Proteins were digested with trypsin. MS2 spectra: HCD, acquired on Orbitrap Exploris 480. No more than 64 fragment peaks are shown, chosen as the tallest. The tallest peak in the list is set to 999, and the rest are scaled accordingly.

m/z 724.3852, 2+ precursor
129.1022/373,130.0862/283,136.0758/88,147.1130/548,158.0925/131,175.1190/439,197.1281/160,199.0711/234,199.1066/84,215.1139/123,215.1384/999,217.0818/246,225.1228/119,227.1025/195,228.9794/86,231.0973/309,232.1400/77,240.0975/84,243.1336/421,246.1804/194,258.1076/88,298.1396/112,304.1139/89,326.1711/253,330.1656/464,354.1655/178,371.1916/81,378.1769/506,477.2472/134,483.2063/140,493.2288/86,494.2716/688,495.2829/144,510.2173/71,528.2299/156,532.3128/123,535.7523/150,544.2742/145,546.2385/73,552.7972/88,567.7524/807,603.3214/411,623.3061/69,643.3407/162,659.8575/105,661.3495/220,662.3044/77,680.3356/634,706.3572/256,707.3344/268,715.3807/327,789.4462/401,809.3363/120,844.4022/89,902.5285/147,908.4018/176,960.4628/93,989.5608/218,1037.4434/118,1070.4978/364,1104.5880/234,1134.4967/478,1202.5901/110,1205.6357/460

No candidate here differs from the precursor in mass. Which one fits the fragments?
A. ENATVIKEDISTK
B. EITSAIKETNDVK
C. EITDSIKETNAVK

The answer is EITDSIKETNAVK, option C. Matched b and y ion counts: 2 for A, 9 for B and 16 for C.

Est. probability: 0.99
Ion assignments: 147.1130 = y1 | 246.1804 = y2 | 532.3128 = y5 | 661.3495 = y6 | 789.4462 = y7 | 902.5285 = y8 | 989.5608 = y9 | 495.2829 = y9++ | 1104.5880 = y10 | 552.7972 = y10++ | 1205.6357 = y11 | 603.3214 = y11++ | 659.8575 = y12++ | 243.1336 = b2 | 546.2385 = b5 | 1202.5901 = b11 | 129.1022 = y1-H2O | 130.0862 = y1-NH3 | 643.3407 = y6-H2O | 225.1228 = b2-H2O | 326.1711 = b3-H2O | 528.2299 = b5-H2O | 215.1384 = a2 | 715.3807 = parent-H2O++ | 199.0711 = internal TD-H2O | 217.0818 = internal TD | 231.0973 = internal ET | 304.1139 = internal TDS | 330.1656 = internal ITD